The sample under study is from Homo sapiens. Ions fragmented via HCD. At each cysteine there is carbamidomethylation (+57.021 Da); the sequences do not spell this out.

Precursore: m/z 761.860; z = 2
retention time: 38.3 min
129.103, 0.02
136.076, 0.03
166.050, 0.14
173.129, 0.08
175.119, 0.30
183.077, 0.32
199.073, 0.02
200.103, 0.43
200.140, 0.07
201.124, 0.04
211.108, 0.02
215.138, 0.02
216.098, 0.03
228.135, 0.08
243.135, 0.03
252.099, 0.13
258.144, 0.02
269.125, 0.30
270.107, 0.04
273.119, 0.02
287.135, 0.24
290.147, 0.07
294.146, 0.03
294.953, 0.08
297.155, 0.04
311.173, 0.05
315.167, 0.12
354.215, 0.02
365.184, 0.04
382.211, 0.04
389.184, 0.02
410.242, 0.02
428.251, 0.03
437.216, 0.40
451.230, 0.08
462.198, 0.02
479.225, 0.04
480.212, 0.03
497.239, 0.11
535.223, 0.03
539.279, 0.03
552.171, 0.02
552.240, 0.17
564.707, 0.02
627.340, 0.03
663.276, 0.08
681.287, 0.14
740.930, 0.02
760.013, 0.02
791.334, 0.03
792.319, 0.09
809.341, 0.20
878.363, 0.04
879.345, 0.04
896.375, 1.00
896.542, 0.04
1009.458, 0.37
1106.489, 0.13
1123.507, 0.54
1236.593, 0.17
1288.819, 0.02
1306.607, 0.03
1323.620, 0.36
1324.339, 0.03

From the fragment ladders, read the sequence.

Precursor record: m/z 761.860 | charge 2+ | neutral mass 1521.705 Da.

Starting from water plus a proton (19.018), the y series reads from the C-terminus:
y1 175.119: +156.101 = R
y2 290.147: +115.028 = D
y3 437.216: +147.069 = F
y4 552.240: +115.024 = D
y5 681.287: +129.047 = E
y6 809.341: +128.054 = Q
y7 896.375: +87.034 = S
y8 1009.458: +113.083 = L/I
y9 1123.507: +114.049 = N
y10 1236.593: +113.086 = L/I
y11 1323.620: +87.027 = S
Between the last y ion and the whole peptide (MH+): 199.09 = tentatively A + Q, order unknown

The b series is read from the N-terminus and starts from a proton (1.007):
b2 200.103: +199.096 = tentatively A + Q, order unknown
b3 287.135: +87.032 = S
b(n) 627.340: +340.205 = residues not identified by this step

Partial sequence: [199.096]SLNLSQEDFDR. Leu and Ile weigh the same, so both are written L.

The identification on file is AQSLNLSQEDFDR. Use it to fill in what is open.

The gap of 199.096 is AQ, calculated 199.096.
Its calculated mass is 1521.706 Da, and the precursor gives 1521.705.

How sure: 0.99
Peak annotations: 175.119 -> y1, 290.147 -> y2, 437.216 -> y3, 552.240 -> y4, 681.287 -> y5, 809.341 -> y6, 896.375 -> y7, 1009.458 -> y8, 1123.507 -> y9, 1236.593 -> y10, 1323.620 -> y11, 200.103 -> b2, 287.135 -> b3, 627.340 -> b6, 273.119 -> y2-NH3, 535.223 -> y4-NH3, 663.276 -> y5-H2O, 791.334 -> y6-H2O, 792.319 -> y6-NH3, 878.363 -> y7-H2O, 879.345 -> y7-NH3, 1106.489 -> y9-NH3, 1306.607 -> y11-NH3, 183.077 -> b2-NH3, 269.125 -> b3-H2O, 270.107 -> b3-NH3, 382.211 -> b4-H2O, 497.239 -> b5-NH3, 173.129 -> internal-SL-CO, 200.140 -> internal-LN-CO, 201.124 -> internal-SL, 216.098 -> internal-QS, 228.135 -> internal-LN, 297.155 -> internal-SLN-H2O, 315.167 -> internal-SLN, 428.251 -> internal-SLNL